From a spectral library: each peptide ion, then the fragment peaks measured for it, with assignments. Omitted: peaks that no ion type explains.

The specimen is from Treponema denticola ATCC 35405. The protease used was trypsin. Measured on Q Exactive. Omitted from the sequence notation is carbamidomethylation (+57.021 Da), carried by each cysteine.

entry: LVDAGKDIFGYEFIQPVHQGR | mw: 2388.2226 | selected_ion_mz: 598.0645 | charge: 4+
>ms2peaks
(136.076, 100) Imm-Y | (120.081, 98) Imm-F | (693.380, 79) y6 |
(185.165, 56) a2 | (821.440, 27) y7 | (175.119, 23) y1 |
(201.123, 17) internal-DI-CO | (804.409, 17) y7-NH3 | (497.261, 15) y4 |
(213.160, 14) b2 | (934.527, 13) y8 | (402.713, 13) y7-NH3^2 |
(193.097, 11) internal-GY-CO | (347.192, 11) y6^2 | (186.124, 10) internal-GK |
(169.134, 10) internal-PV-CO | (197.129, 9) internal-PV | (226.118, 9) internal-QP |
(360.198, 9) y3 | (265.119, 9) internal-YE-CO | (249.126, 9) internal-EF-CO |
(159.076, 8) internal-DA-CO | (242.150, 8) internal-IQ | (232.139, 7) y2 |
(293.113, 7) internal-YE | (277.119, 7) internal-EF | (187.072, 7) internal-DA |
(229.118, 7) internal-DI | (596.329, 7) y5 | (676.350, 6) y6-NH3 |
(221.091, 6) internal-GY | (158.093, 6) y1-NH3 | (1081.593, 6) y9 |
(372.190, 6) internal-DAGK | (350.137, 6) internal-GYE | (244.130, 6) internal-KD
//
Certainty: confident, 99%

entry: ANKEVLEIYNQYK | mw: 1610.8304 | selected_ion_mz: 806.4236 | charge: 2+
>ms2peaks
(129.102, 100) y1-H2O | (443.225, 30) b4 | (136.076, 26) Imm-Y |
(552.279, 20) y4 | (715.341, 19) y5 | (421.208, 17) y3-NH3 |
(425.214, 16) b4-H2O | (310.176, 16) y2 | (1070.553, 16) y8 |
(147.113, 15) y1 | (297.154, 14) b3-NH3 | (406.170, 13) internal-YNQ |
(828.426, 13) y6 | (243.109, 13) internal-NQ | (957.468, 12) y7 |
(240.134, 11) internal-KE-H2O | (243.135, 11) internal-LE | (535.252, 11) y4-NH3 |
(278.113, 11) internal-YN | (342.203, 10) internal-EVL | (426.197, 10) b4-NH3 |
(314.182, 10) b3 | (1169.619, 10) y9 | (130.086, 9) y1-NH3 |
(420.224, 8) y3-H2O | (542.296, 8) b5 | (186.088, 8) b2 |
(438.235, 7) y3 | (471.247, 7) internal-EVLE | (296.172, 6) b3-H2O |
(698.313, 6) y5-NH3 | (357.213, 6) internal-KEV | (258.145, 6) internal-KE |
(356.221, 6) internal-LEI | (1298.663, 5) y10 | (169.060, 5) b2-NH3 |
(229.118, 5) internal-EV | (213.159, 4) internal-VL | (372.189, 4) internal-NKE |
(277.155, 4) internal-IY | (215.139, 4) internal-LE-CO | (391.201, 4) internal-IYN |
(339.204, 4) internal-KEV-H2O | (324.192, 3) internal-EVL-H2O
//
Certainty: confident, 99%

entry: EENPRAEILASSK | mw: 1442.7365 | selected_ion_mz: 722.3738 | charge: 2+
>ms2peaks
(129.102, 100) y1-H2O | (147.113, 92) y1 | (234.145, 74) y2 |
(939.453, 62) b8 | (321.177, 60) y3 | (826.368, 60) b7 |
(130.086, 57) y1-NH3 | (1052.536, 42) b9 | (1123.576, 39) b10 |
(1095.582, 37) a10 | (1024.544, 30) a9 | (392.214, 30) y4 |
(243.135, 29) internal-EI | (216.134, 27) y2-H2O | (1182.612, 24) a11 |
(536.310, 24) y10^2 | (1210.617, 21) b11 | (231.097, 20) a2 |
(1269.646, 20) a12 | (1192.600, 15) b11-H2O | (505.296, 15) y5 |
(713.373, 14) prec-H2O^2 | (921.438, 12) b8-H2O | (593.339, 12) y11^2 |
(808.358, 10) b7-H2O | (272.161, 10) internal-LAS | (1297.637, 10) b12 |
(241.081, 10) b2-H2O | (355.122, 10) b3-H2O | (374.205, 9) y4-H2O |
(303.168, 8) y3-H2O | (185.129, 8) internal-LA | (798.379, 8) a7 |
(159.077, 8) internal-AS | (1071.617, 7) y10 | (1034.530, 7) b9-H2O |
(259.092, 7) b2 | (1279.637, 6) b12-H2O
//
Certainty: confident, 99%

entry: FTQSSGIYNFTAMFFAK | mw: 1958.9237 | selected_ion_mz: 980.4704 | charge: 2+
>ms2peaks
(120.081, 100) Imm-F | (231.113, 33) b2-H2O | (365.218, 32) y3 |
(512.288, 31) y4 | (218.150, 29) y2 | (136.076, 25) Imm-Y |
(221.128, 24) a2 | (147.113, 23) y1 | (129.102, 22) y1-H2O |
(643.328, 22) y5 | (359.171, 19) b3-H2O | (249.123, 18) b2 |
(230.113, 17) internal-TQ | (714.364, 16) y6 | (815.412, 15) y7 |
(1239.586, 15) y10 | (198.087, 14) internal-QS-H2O | (278.113, 14) internal-YN |
(216.098, 14) internal-QS | (130.086, 11) y1-NH3 | (962.480, 10) y8 |
(1076.523, 9) y9 | (426.184, 8) internal-MFF | (295.143, 8) internal-FF |
(304.131, 8) internal-TAM | (212.103, 8) internal-TQ-H2O | (425.180, 8) internal-YNF |
(350.153, 7) internal-AMF | (299.136, 7) internal-TQS-H2O | (262.118, 7) internal-NF |
(377.182, 7) b3 | (200.139, 6) y2-H2O | (267.150, 6) internal-FF-CO |
(258.145, 6) internal-SGI | (317.146, 6) internal-TQS | (451.199, 6) internal-FTAM |
(201.123, 5) y2-NH3 | (188.103, 5) internal-QS-CO | (434.205, 5) internal-NFTA
//
Certainty: confident, 99%